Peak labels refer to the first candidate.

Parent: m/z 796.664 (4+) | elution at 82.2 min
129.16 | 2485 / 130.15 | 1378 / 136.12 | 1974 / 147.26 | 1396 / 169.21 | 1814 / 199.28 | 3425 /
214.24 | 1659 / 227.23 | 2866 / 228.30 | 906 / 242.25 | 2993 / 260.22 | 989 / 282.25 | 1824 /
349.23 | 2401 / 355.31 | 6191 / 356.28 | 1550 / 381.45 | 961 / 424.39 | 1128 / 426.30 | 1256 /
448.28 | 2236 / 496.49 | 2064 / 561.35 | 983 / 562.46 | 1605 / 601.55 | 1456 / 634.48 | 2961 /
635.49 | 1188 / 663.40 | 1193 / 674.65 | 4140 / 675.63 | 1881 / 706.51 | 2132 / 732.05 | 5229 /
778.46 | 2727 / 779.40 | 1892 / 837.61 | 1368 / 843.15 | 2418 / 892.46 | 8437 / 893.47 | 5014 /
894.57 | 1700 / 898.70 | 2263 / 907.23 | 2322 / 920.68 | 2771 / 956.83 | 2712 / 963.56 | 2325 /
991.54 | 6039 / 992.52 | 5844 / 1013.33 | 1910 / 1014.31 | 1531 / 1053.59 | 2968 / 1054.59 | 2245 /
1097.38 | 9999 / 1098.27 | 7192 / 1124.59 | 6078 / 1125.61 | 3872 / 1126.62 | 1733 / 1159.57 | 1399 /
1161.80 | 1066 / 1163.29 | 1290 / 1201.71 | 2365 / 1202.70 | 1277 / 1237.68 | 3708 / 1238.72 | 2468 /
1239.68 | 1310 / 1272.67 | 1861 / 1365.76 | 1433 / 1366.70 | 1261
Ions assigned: y1 +K at 147.26, y2 +L at 260.22, y5 +PNY at 634.48, y10 at 1201.71, y10++ at 601.55, y15++ at 843.15, y16++ +Q at 907.23, y20++ at 1097.38, y20+++ at 732.05, b5 at 663.40, b6 +D at 778.46, b7 +N at 892.46, b8 +V at 991.54, b8++ at 496.49, b10 +PA at 1159.57, y1-H2O at 129.16, y2-H2O at 242.25, a8 at 963.56, b4 or y15+++ at 562.46, y17++ or b17++ at 956.83, y18++ or b27+++ at 1013.33, b11 or y11 at 1272.67, imm. Y at 136.12, y5 13C at 635.49, b7 13C at 893.47, y10 13C at 1202.70
Sequence: (-17.03)-QRFFTDNVPALVQGFHAAPQDVKPNYLK
Match confidence: 0.99
Not ruled out: nothing close
Modified residues: cyclisation to pyroglutamate on the N-terminus | Calculated mass: 3182.6302 Da | Matched intensity: 45% | Bond coverage: 11 of 27 | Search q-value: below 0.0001 | From protein: MMS19 nucleotide excision repair protein homolog (MMS19, Q96T76) | Protein positions: 866-893 | Species: Homo sapiens | Observed mass: 3182.627 Da | Residues whose order the peaks leave open: Q1-T5, P9-A10, L11-V12, G14-A18, P19-K23, P24-Y26

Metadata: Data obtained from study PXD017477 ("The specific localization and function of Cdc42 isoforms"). Sample source (organism): Homo sapiens. Recorded for this sample: strain: HEK; material: cell lysate; extract: GFP-Trap immunoprecipitation, on-bead trypsin/LysC digest; time: 2 days after transfection. Protein cleavage by trypsin. Which instrument and fragmentation? Orbitrap Fusion and HCD. Low-resolution MS/MS; allow 0.5 m/z on fragment masses.